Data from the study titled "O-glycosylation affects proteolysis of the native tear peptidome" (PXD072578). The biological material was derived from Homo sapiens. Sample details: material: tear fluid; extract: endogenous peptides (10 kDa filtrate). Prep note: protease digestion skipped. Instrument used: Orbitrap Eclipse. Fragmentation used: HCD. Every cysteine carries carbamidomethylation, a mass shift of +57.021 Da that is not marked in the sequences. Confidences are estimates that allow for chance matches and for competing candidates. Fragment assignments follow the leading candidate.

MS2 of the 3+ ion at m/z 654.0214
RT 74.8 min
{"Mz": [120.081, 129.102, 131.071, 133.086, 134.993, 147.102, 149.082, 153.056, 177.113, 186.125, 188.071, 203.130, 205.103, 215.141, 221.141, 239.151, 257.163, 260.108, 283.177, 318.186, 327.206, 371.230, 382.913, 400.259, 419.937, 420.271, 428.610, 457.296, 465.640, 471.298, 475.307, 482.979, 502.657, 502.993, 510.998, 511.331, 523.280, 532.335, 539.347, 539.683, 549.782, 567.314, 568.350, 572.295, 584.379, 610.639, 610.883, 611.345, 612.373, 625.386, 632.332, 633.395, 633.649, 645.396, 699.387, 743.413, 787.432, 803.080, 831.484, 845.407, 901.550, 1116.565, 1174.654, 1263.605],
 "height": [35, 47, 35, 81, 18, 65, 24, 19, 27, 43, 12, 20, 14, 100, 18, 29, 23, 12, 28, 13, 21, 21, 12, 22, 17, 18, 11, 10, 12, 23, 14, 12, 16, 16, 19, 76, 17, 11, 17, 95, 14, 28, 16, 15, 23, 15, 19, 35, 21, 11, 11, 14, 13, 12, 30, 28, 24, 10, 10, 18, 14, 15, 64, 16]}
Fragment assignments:
ion	m/z
y2 +PV	215.141
y4 +GK	400.259
y5 +A	471.298
y6 +L	584.379
y9 +GFL	901.550
b2 +VC	260.108
b5 +QAL	572.295
b11	1116.565
b12 +F	1263.605
imm(F)	120.081
Leading candidate: VCQALGSEITGFLLAGKPV
Confidence in the match: 0.90
Other contenders: none in contention
PTMs: only the fixed ones; Formula: C88H146N22O26S; Calculated monoisotopic mass: 1959.0499 Da; Precursor error: -3.9 ppm; Explained intensity: 17%; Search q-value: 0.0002; Species: Homo sapiens; Precursor neutral mass: 1959.042 Da; Stretches of unproven order: V1-C2, Q3-L5, G6-T10, G16-K17, P18-V19